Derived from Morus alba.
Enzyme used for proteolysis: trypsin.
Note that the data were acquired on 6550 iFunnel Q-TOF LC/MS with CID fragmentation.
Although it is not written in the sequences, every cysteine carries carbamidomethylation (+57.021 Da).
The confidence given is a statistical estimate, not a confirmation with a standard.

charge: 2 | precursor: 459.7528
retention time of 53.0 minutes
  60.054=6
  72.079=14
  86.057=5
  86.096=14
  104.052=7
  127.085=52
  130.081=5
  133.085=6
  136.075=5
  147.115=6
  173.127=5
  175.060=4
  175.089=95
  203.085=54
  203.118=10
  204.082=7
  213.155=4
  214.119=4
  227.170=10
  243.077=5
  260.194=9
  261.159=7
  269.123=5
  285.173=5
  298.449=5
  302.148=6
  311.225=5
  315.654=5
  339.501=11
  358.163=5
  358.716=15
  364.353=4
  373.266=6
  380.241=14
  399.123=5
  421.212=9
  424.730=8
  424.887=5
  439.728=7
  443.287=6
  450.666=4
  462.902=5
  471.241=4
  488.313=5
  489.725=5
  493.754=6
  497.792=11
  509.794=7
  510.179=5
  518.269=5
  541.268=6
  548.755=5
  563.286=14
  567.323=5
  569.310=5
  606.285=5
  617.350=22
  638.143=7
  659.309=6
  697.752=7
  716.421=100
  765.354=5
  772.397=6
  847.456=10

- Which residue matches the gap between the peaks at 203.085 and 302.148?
  The distance between the peaks is 99.063, which fits the residue mass of valine (V), 99.068.

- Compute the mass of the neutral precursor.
  (m/z − 1.00728) × 2 = 917.491 Da.

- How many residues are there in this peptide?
  8 residues.

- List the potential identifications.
  AMVEN[Deamidated]LLK
Certainty: 0.95
Runners-up: -

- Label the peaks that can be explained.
  imm(V) = 72.08, imm(L/I) = 86.10, imm(M) = 104.05, y1 = 147.12, a2 = 175.09, b2 = 203.09, y2 = 260.19, b3 = 302.15, int EN[Deamidated]L = 358.16, y6²⁺ = 358.72, y4 = 488.31, y5 = 617.35, b6 = 659.31, y6 = 716.42, b7 = 772.40, y7 = 847.46